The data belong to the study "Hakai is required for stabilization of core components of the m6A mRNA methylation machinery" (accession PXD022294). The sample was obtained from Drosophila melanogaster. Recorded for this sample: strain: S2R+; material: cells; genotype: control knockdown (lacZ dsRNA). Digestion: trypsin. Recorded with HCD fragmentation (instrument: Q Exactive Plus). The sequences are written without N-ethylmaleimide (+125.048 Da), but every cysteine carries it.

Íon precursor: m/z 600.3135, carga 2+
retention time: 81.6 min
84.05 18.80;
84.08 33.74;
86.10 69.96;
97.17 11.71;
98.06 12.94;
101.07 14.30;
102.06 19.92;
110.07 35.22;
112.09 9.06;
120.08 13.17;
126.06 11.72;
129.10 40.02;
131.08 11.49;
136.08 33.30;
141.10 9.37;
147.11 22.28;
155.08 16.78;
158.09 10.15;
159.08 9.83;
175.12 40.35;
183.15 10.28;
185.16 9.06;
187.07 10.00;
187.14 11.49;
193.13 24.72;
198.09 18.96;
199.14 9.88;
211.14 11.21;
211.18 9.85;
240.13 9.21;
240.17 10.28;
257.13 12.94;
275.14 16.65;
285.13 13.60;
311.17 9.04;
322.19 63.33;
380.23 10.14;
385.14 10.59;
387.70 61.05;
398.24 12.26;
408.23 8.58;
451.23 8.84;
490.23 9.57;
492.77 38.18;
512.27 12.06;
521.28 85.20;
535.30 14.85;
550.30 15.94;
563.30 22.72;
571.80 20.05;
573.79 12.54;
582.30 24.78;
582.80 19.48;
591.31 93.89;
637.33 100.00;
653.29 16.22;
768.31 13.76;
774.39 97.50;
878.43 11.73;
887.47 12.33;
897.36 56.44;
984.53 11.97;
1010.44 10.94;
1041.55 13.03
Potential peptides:
  GTGPIHSVEFR 99%
Modified residues: none
Mass error: +2.5 ppm
Share of listed intensity explained: 65%
Backbone bonds with an ion: 10 of 10
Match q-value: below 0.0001
Protein: Trithorax group protein osa (osa, Q8IN94)
Species: Drosophila melanogaster
Precursor neutral mass: 1198.612 Da
Peak assignments: 84.05 immonium E-H2O; 86.10 immonium L/I; 102.06 immonium E; 110.07 immonium H; 112.09 immonium R-NH3; 120.08 immonium F; 131.08 a(2); 155.08 GP internal; 158.09 y(1)-NH3; 159.08 b(2); 175.12 y(1); 183.15 PI-CO internal; 198.09 b(3)-H2O; 211.14 PI internal; 322.19 y(2); 387.70 y(6)^2+; 408.23 b(5)-H2O; 451.23 y(3); 492.77 y(8)^2+; 512.27 y(9)-H2O^2+; 521.28 y(9)^2+; 535.30 a(6); 550.30 y(4); 563.30 b(6); 571.80 y(10)^2+; 591.31 parent-H2O^2+; 637.33 y(5); 774.39 y(6); 878.43 b(9); 887.47 y(7); 984.53 y(8); 1041.55 y(9)